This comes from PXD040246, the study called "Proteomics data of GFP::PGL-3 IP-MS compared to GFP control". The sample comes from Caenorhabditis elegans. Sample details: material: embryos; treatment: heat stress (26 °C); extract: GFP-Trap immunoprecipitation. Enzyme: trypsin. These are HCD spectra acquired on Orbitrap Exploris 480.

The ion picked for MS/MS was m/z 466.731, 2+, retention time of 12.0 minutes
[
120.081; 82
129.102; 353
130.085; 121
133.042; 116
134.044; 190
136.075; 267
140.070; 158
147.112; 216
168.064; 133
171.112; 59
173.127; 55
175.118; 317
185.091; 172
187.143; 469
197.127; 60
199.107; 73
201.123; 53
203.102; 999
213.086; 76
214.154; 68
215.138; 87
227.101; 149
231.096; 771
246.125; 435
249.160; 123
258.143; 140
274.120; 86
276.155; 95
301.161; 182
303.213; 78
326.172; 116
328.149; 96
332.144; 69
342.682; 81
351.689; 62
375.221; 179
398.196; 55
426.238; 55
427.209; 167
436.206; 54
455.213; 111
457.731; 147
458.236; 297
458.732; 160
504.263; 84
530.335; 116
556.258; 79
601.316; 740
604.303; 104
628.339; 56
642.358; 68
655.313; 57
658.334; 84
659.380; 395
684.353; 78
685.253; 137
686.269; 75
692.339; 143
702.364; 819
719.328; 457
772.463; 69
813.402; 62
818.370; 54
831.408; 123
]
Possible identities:
  TETPEVEK (prob. 99%)
Explained intensity: 52%; Bond coverage: 7 of 7; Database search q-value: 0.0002; Protein: Trafficking protein particle complex subunit (trpp-4, Q20100); Protein positions: 25-32; Neutral mass: 931.447 Da
Annotated peaks: 129.102 = y1-18 | 130.085 = y1-17 | 147.112 = y1 | 171.112 = internal TP-28 | 199.107 = internal TP | 203.102 = a2 | 213.086 = b2-18 | 227.101 = internal PE | 231.096 = b2 | 258.143 = y2-18 | 276.155 = y2 | 301.161 = y5^2 | 326.172 = internal PEV | 328.149 = internal ETP | 332.144 = b3 | 342.682 = y6-18^2 | 351.689 = y6^2 | 375.221 = y3 | 455.213 = internal PEVE | 457.731 = parent-18^2 | 504.263 = y4 | 601.316 = y5 | 684.353 = y6-18 | 702.364 = y6 | 813.402 = y7-18 | 831.408 = y7